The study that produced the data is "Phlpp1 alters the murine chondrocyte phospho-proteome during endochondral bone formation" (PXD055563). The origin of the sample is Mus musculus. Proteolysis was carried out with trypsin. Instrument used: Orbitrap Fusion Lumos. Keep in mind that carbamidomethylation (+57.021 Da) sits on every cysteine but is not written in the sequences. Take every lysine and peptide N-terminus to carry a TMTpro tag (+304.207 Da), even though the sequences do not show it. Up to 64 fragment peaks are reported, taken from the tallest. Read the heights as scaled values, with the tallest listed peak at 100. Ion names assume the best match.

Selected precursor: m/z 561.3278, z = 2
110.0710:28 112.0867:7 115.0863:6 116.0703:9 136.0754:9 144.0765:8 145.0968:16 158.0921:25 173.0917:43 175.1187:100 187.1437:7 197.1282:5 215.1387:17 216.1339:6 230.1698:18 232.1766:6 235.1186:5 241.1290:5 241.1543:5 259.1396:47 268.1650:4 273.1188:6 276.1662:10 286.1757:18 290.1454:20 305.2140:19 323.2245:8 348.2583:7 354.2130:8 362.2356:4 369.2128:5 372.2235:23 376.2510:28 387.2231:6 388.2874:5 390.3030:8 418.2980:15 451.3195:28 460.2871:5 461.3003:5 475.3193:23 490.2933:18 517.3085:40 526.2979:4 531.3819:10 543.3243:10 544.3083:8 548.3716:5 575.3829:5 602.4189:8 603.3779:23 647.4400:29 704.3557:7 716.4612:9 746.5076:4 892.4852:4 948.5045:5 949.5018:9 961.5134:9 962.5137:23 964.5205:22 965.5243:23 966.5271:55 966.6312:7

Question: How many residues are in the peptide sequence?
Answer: It contains 7 residues.

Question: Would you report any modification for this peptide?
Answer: None to report.

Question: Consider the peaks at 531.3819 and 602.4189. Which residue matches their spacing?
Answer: The observed gap, 71.0370, agrees with the residue mass of alanine (A), 71.0371.

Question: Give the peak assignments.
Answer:
y1 175.1187
y1-17 158.0921
y2 290.1454
tag ion 305.2140
int(LAT) 286.1757
b1 418.2980
b2 531.3819
b3 602.4189
a1 390.3030
imm. R-17 112.0867
y6 704.3557
y2-17 273.1188
int(LAT-18) 268.1650

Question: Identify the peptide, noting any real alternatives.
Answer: ILATEDR (0.95)